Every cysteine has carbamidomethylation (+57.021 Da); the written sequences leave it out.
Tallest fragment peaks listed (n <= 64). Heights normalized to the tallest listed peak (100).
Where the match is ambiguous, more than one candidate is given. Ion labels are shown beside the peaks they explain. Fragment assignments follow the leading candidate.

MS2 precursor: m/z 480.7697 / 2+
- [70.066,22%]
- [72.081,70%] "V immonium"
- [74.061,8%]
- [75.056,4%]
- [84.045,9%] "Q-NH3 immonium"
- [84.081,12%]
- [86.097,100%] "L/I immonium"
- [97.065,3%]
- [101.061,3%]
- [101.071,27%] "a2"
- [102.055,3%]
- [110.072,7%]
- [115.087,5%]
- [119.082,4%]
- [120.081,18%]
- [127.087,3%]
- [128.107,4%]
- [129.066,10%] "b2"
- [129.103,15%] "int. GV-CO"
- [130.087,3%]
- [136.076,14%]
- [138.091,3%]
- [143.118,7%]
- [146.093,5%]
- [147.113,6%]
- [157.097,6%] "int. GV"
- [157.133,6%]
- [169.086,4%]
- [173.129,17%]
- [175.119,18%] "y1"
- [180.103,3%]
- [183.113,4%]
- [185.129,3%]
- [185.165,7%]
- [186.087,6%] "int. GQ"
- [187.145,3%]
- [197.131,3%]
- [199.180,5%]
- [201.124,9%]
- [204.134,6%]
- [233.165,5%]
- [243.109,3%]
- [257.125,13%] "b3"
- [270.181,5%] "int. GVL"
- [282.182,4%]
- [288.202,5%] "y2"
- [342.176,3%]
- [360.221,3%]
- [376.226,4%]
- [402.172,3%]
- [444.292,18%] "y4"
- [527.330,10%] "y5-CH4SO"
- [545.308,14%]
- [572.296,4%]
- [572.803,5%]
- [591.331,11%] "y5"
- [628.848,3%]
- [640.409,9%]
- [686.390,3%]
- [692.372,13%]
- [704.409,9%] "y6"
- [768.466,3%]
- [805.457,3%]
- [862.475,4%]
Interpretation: AGQLM(ox)GVLR [0.99]
Mods: oxidation on M5 | Calculated mass: 959.5222 Da | Backbone bonds with an ion: 6 of 8 | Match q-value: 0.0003 | Protein: Probable nicotinate-nucleotide pyrophosphorylase [carboxylating] (nadC, B0MAU4) | Precursor neutral mass: 959.525 Da | Order taken from the database: A1-G2, G6-V7

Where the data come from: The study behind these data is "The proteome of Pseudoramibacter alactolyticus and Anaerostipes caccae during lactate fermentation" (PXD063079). The study's record names Anaerostipes caccae and Pseudoramibacter alactolyticus. Conditions of this sample: material: cells; time: mid-exponential phase. The proteins were cleaved with trypsin. The measurements used Q Exactive as the mass spectrometer and HCD for fragmentation.